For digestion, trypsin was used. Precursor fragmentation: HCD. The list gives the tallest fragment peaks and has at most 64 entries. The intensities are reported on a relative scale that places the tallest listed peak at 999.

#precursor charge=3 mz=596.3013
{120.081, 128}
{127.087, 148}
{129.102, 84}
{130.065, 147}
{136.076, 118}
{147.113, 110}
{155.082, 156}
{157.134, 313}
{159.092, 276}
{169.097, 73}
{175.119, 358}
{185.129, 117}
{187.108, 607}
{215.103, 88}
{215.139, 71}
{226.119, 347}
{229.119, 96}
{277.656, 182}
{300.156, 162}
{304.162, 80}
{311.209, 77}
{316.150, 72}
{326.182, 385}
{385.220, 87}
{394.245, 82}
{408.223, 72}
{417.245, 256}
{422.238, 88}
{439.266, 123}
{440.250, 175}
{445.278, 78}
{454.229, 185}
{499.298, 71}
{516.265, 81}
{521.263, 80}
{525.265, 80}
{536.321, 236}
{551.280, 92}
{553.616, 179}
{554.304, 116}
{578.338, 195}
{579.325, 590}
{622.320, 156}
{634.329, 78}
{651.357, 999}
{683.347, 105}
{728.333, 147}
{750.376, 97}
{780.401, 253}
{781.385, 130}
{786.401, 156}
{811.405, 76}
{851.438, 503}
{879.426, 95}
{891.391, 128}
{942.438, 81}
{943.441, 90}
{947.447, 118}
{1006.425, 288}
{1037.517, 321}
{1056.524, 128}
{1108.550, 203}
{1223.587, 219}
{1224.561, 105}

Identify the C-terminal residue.
The residue is arginine (R).

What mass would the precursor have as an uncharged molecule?
The neutral mass is 1785.882 Da, from (m/z − 1.00728) × 3.

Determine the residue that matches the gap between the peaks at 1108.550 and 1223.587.
Spacing 115.037 -> aspartate (D), residue mass 115.027.

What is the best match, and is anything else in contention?
AGPPGALDAWAEPHLER
Conf.: high

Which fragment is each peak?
{"127.087": "int. GP-CO", "155.082": "int. GP", "157.134": "int. AL-CO", "159.092": "immonium W", "175.119": "y1", "185.129": "int. AL", "226.119": "b3", "229.119": "int. LD", "277.656": "y4++", "300.156": "int. ALD", "304.162": "y2", "326.182": "y5++", "417.245": "y3", "454.229": "int. PGALD", "521.263": "y14+++", "525.265": "int. PGALDA", "551.280": "int. PPGALD", "553.616": "y15+++", "554.304": "y4", "634.329": "y5-NH3", "651.357": "y5", "750.376": "b9", "780.401": "y6", "781.385": "y14++", "851.438": "y7", "1037.517": "y8", "1108.550": "y9", "1223.587": "y10"}